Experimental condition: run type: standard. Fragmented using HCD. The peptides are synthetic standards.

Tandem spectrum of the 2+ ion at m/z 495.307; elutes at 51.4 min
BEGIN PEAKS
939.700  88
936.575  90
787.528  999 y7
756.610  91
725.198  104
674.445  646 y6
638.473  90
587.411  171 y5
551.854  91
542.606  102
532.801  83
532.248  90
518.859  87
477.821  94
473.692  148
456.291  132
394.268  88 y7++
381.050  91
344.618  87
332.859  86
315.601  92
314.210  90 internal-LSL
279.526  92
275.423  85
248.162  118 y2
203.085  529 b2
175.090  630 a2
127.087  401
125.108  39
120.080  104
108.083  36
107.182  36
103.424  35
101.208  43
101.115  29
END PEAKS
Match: AMLSLLLTK
Probability: 95%
Runners-up: none in contention
Molecular formula: C45H84N10O12S
Calculated monoisotopic mass: 988.5991 Da
Backbone bonds with an ion: 4 of 8
Observed mass: 988.599 Da